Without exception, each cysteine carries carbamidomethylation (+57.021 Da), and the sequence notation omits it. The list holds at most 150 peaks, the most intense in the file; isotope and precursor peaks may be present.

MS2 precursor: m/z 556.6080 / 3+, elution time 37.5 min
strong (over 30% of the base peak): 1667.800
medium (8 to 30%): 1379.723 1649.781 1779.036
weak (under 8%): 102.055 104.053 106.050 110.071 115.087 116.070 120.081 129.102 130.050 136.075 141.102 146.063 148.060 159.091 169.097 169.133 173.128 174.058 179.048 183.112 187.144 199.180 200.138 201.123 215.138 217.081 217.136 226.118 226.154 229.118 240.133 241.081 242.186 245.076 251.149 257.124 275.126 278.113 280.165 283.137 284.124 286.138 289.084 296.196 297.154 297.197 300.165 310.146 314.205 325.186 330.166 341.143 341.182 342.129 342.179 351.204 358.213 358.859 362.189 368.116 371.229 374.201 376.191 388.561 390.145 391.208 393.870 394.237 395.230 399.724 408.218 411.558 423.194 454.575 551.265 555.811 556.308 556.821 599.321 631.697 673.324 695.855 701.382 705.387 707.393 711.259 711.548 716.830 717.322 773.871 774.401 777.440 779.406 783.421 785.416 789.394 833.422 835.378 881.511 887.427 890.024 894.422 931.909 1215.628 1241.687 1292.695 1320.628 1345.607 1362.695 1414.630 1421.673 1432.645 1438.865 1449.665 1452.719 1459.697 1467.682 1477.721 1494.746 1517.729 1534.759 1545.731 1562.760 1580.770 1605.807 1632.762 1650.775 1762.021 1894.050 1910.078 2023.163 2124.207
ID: [Acetyl]-MDFSRRSFHRSLS
Probability: 90%
Also possible: none close
PTMs: acetylation on the N-terminus; Chemical formula: C71H110N24O21S; Theoretical neutral mass: 1666.7998 Da; Bonds covered: 7 of 12; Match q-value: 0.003; Protein's organism: Homo sapiens; Precursor neutral mass: 1666.802 Da
Peak identities:
106.05 → y1
599.32 → y5
300.17 → y5^2+
833.42 → y7
411.56 → y10^3+
1379.72 → y11
1494.75 → y12
174.06 → b1
289.08 → b2
835.38 → b6
1449.67 → b11
1562.76 → b12
201.12 → y2-18
408.22 → y7-18^2+
1215.63 → y10-17
1362.70 → y11-17
1477.72 → y12-17
1345.61 → b10-17
673.32 → b10-17^2+
1432.65 → b11-17
716.83 → b11-17^2+
1545.73 → b12-17
146.06 → a1
1667.80 → precursor
104.05 → Imm-M
110.07 → Imm-H
120.08 → Imm-F

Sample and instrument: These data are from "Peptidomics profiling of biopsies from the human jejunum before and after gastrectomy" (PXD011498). The sample was taken from Homo sapiens. Sample details: material: jejunum biopsy tissue; extract: peptides, guanidine HCl homogenate, acetonitrile precipitation, HLB solid phase extraction, reduced and alkylated. The peptides were measured without protease digestion. Spectrometer: Q Exactive.